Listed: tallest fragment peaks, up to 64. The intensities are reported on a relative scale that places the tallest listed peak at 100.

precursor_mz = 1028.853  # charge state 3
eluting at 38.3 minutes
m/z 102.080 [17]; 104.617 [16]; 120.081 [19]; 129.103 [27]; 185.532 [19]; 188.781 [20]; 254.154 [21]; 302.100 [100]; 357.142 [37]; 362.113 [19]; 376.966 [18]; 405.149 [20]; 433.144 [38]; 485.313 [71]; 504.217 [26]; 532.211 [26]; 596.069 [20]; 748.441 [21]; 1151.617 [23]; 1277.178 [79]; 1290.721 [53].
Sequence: ADDMVPGVYYDAQGVNVPVMVEHLPLQK (60%); other (40%)
Observed mass: 3083.537 Da
Fragment matches: y4+ = 485.313 | y11+ = 1290.721 | y23++ = 1277.178 | b3+ = 302.100 | b4+ = 433.144 | b5+ = 532.211 | y1-H2O+ = 129.103 | a4+ = 405.149 | a5+ = 504.217 | internal VPG = 254.154

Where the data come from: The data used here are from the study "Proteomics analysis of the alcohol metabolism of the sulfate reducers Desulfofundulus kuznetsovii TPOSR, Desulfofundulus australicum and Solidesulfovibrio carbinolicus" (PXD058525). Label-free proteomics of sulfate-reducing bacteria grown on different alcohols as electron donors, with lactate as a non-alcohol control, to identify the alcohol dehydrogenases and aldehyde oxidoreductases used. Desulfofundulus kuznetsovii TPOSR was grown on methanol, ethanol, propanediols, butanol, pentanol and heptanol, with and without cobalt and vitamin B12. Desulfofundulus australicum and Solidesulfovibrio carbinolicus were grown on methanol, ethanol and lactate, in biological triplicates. Conditions of this sample: material: cells; genotype: wild type; treatment: electron donor: ethanol; dose: 20 mM; medium: sulfate basal medium with cobalt and vitamin B12; time: mid-exponential phase. Protease: trypsin. Mass spectrometer: Orbitrap Exploris 480. Fragmentation method: HCD.